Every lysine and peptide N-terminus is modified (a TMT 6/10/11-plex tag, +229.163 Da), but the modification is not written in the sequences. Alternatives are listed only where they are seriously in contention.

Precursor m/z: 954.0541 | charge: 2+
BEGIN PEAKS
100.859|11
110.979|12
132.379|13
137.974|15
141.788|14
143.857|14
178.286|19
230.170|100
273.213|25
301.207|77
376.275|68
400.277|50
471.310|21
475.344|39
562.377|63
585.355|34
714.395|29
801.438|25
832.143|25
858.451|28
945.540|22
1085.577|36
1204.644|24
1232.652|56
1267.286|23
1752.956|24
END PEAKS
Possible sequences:
* AVANESGLNFISVK (0.99)
Modifications: only the fixed ones | Monoisotopic mass: 1906.0930 Da | Bonds covered: 12 of 13 | From protein: Nuclear valosin-containing protein-like (NVL, A0A8C0MC13) | Species: Canis lupus
Ion assignments:
  230.170 cleaved tag
  273.213 a1
  301.207 b1
  376.275 y1
  400.277 b2
  471.310 b3
  475.344 y2
  562.377 y3
  585.355 b4
  714.395 b5
  801.438 b6
  858.451 b7
  945.540 parent-NH3(2+)
  1085.577 b9
  1204.644 a10
  1232.652 b10

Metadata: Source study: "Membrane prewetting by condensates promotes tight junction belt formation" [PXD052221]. organism=Canis lupus familiaris. The sample: strain: MDCK-II. Peptides were produced with trypsin as the protease. The data come from Orbitrap Fusion Lumos.